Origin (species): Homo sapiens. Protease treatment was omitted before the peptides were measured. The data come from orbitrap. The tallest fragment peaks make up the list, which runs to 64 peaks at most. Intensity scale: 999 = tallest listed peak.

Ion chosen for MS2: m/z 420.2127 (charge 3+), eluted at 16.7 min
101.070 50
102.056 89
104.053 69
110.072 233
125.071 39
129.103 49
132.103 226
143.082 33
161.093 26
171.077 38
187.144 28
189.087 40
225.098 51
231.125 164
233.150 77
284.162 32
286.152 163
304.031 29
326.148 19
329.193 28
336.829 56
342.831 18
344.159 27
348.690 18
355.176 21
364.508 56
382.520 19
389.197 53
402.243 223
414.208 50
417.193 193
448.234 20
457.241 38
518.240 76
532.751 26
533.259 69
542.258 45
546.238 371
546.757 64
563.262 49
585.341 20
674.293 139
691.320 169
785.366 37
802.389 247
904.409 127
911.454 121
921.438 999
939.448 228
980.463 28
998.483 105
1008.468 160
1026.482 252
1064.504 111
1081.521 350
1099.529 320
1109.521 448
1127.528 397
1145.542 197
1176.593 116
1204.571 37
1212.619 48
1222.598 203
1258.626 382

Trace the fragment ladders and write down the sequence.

The precursor is at m/z 420.2127, its charge is 3+, and its neutral mass is 1257.616 Da.

The y series is read from the C-terminus and starts from water plus a proton (19.018):
y1 132.103: +113.085 = L/I
y2 233.150: +101.047 = T
y4 457.241: +224.091 = perhaps H + S (order unknown)
y5 585.341: +128.100 = K
The gap from the last y ion to the whole peptide (MH+) is 673.28, which corresponds to an unread stretch

b ions, from the N-terminus, starting at a proton (1.007):
b2 286.152: +285.145 = perhaps E + R, or V + W (order unknown)
b3 417.193: +131.041 = M
b4 546.238: +129.045 = E
b5 674.293: +128.055 = Q
b6 802.389: +128.096 = K
b7 939.448: +137.059 = H
b8 1026.482: +87.034 = S
b9 1127.528: +101.046 = T
Gap between the last b ion and the whole peptide (MH+, less water): 113.08 = L/I

Reading, N- to C-terminus: (285.145 Da)MEQKHSTL (unresolved stretches are given as masses). L = Leu or Ile.

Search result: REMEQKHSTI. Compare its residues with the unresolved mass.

RE weighs 285.144, for the gap of 285.145.
Its calculated mass is 1257.614 Da, and the precursor gives 1257.616.

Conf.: 0.99
Assignments:
ion	m/z
y1	132.103
y2	233.150
y4	457.241
y5	585.341
b2	286.152
b3	417.193
b4	546.238
b5	674.293
b6	802.389
b7	939.448
b8	1026.482
b9	1127.528
y6-NH3^2	348.690
b6-NH3	785.366
b7-H2O	921.438
b8-H2O	1008.468
b9-H2O	1109.521
a3	389.197
a4	518.240
a7	911.454
a8	998.483
a9	1099.529
parent-H2O^3	414.208
parent	1258.626
int. ST-CO	161.093
int. ST-H2O	171.077
int. ST	189.087
int. HS	225.098
int. HST	326.148
imm. Q	101.070
imm. E	102.056
imm. M	104.053
imm. H	110.072